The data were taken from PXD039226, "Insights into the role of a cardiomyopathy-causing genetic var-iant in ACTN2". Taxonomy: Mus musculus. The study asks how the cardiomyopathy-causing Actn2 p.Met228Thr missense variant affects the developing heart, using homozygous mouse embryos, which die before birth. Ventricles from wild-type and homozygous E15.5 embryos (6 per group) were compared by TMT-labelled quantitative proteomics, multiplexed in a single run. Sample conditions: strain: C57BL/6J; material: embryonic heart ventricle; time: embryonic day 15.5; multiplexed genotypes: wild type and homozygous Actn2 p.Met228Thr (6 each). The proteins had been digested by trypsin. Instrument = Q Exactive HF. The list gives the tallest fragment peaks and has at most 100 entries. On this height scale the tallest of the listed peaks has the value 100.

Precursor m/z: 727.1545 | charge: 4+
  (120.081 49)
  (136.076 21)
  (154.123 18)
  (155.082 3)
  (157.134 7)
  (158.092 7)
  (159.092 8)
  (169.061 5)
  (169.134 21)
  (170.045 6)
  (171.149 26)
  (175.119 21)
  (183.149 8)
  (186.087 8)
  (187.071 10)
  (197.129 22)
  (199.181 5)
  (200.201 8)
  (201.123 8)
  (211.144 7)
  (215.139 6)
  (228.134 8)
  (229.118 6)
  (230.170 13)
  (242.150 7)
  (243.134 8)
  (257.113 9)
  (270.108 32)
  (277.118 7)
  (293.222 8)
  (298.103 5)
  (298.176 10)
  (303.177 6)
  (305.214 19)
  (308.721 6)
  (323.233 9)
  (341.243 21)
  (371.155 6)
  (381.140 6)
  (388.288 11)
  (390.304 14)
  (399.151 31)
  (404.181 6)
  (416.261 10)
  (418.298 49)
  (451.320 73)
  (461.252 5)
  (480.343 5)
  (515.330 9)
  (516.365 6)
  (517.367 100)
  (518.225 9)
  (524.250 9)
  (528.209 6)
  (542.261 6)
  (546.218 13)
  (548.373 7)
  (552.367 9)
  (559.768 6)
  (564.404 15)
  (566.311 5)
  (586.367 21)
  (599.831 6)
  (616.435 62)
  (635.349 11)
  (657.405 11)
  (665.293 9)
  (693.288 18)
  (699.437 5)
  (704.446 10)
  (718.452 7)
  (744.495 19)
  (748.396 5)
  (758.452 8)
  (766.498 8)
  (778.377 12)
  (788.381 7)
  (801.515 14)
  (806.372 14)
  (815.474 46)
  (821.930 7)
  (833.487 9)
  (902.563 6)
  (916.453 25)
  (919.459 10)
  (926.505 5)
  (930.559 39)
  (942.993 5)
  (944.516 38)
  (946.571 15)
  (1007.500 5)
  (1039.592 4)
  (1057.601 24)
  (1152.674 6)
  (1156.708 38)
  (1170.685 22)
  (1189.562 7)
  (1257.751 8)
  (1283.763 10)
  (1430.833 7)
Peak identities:
- 175.119: y1 +R
- 303.177: y2 +Q
- 416.261: y3 +L
- 515.330: y4 +V
- 586.367: y5 +A
- 657.405: y6 +A
- 758.452: y7 +T
- 815.474: y8 +G
- 944.516: y9 +E
- 1057.601: y10 +L
- 1170.685: y11 +I
- 1283.763: y12 +I
- 1430.833: y13 +F
- 418.298: b1 +[TMTpro]-I
- 517.367: b2 +V
- 616.435: b3 +V
- 744.495: b4 +Q
- 801.515: b5 +G
- 930.559: b6 +E
- 158.092: y1-NH3
- 926.505: y9-H2O
- 1039.592: y10-H2O
- 1152.674: y11-H2O
- 390.304: a1
- 902.563: a6
- 155.082: int. PG
- 169.061: int. GE-H2O
- 186.087: int. QG
- 187.071: int. GE
- 215.139: int. LE-CO
- 228.134: int. VQ
- 242.150: int. LQ
- 243.134: int. LE
- 270.108: int. PGD
- 277.118: int. EF
- 399.151: int. EPGD
- 546.218: int. PGDEF
- 693.288: int. PGDEFF
- 120.081: imm(F)
- 305.214: intact tag
Sequence: [TMTpro]-IVVQGEPGDEFFIILEGTAAVLQR, high, 99%
Modified residues: a TMTpro tag on the N-terminus | Calculated monoisotopic mass: 2904.5921 Da | Backbone bonds with an ion: 19 of 23 | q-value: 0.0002 | Protein match: cAMP-dependent protein kinase type I-alpha regulatory subunit (Prkar1a, Q9DBC7) | Location: 282-305